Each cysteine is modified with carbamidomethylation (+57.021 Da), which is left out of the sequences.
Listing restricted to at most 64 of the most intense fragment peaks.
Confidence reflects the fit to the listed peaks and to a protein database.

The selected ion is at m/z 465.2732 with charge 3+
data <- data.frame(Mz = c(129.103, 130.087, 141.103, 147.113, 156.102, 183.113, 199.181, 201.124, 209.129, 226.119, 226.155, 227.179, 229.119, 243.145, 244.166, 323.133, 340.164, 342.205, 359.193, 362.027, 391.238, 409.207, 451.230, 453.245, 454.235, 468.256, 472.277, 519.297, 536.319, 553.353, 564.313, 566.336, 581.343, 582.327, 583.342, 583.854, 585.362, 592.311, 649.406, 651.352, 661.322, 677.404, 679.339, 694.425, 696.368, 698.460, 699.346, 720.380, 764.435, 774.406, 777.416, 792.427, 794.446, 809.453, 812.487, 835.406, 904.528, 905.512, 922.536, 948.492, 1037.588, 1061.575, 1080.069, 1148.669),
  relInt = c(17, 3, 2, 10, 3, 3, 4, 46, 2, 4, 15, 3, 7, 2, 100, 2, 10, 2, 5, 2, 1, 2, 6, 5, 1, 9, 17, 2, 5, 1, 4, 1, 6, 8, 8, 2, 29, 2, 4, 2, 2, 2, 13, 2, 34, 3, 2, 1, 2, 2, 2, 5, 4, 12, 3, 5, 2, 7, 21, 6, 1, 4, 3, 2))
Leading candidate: DIKPQNLLLDPK (prob. 0.99)
Chemical formula: C63H108N16O19; Theoretical neutral mass: 1392.7977 Da; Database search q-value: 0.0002; Neutral mass: 1392.798 Da; Stretches of unproven order: D1-I2, K3-Q5
Peak labels: y2 244.166 | a2 201.124 | b6 696.368 | y5 585.362 | b8 922.536 | y1-H2O 129.103 | y4 472.277 | y2-H2O 226.155 | b6-NH3 679.339 | b7 809.453 | internal-PQN 340.164 | y1 147.113 | internal-KPQN 468.256 | b5 582.327 | b8-NH3 905.512 | b2 229.119 | y3 359.193 | internal-PQNL 453.245 | b7-NH3 792.427 | b5-H2O 564.313 | internal-PQ 226.119 | y7 812.487 | y1-NH3 130.087 | internal-LLD 342.205 | b8-H2O 904.528 | y10-NH3 1148.669

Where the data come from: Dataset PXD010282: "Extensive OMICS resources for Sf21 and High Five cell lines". The study's record names Spodoptera frugiperda and Trichoplusia ni. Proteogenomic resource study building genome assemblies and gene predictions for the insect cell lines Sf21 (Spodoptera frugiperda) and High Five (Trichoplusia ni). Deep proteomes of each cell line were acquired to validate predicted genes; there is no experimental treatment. The protease used was trypsin. Peaks come from MaxQuant's processed lists, in which most multiply charged fragments are given as 1+.